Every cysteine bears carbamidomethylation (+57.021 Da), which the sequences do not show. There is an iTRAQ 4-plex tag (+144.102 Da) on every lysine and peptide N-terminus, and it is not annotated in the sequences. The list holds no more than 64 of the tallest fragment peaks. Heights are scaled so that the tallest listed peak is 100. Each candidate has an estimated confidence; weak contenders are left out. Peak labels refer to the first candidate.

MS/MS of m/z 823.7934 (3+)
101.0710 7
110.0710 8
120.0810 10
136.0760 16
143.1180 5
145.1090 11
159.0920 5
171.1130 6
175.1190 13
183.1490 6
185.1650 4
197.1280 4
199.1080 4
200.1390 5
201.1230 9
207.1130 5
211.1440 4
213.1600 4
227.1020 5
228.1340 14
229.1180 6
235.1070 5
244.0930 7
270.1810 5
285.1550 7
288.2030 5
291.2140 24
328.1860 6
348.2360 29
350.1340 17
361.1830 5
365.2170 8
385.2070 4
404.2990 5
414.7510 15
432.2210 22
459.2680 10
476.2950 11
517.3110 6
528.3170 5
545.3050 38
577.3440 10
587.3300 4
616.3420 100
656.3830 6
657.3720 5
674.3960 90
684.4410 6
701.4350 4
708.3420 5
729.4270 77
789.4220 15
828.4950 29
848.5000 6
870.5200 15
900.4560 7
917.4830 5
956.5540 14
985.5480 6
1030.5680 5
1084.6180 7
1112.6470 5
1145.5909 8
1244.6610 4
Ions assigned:
- y1 +K, 291.2140
- y2 +G, 348.2360
- y3 +Q, 476.2950
- y4 +T, 577.3440
- y5 +P, 674.3960
- y6 +D, 789.4220
- y7 +Q, 917.4830
- y8 +L, 1030.5680
- y9 +D, 1145.5909
- y10 +V, 1244.6610
- b2 +SE, 361.1830
- b3 +A, 432.2210
- b4 +L, 545.3050
- b5 +A, 616.3420
- b6 +L, 729.4270
- b7 +V, 828.4950
- b8 +Q, 956.5540
- b10 +VG, 1112.6470
- y3-NH3, 459.2680
- y5-H2O, 656.3830
- y5-NH3, 657.3720
- y7-NH3, 900.4560
- a4, 517.3110
- a6, 701.4350
- internal GL-CO, 143.1180
- internal GL, 171.1130
- internal LV-CO, 185.1650
- internal PT, 199.1080
- internal VQ-CO, 200.1390
- internal DL-CO, 201.1230
- internal LV, 213.1600
- internal VQ, 228.1340
- internal DL, 229.1180
- internal QD, 244.0930
- internal VGL, 270.1810
- internal QVG, 285.1550
- internal LVD, 328.1860
- internal EALA, 385.2070
- imm(Q), 101.0710
- tag ion, 145.1090
Best hit: SEALALVQVGLVDLQDPTQGK
Probability correct: 99%
Calculated monoisotopic mass: 2468.3730 Da | Mass error: -5.9 ppm | Matched intensity: 77% | Cleavages seen: 18 of 20 | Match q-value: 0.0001 | Measured neutral mass: 2468.358 Da | Stretches of unproven order: S1-E2, V9-G10

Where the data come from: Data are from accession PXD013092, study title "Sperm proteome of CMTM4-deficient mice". The sample material stems from Mus musculus. Recorded for this sample: material: sperm; itraq mix: Cmtm4 knockout and wild type. Protease for the digest: trypsin. For these measurements the instrument was Q Exactive.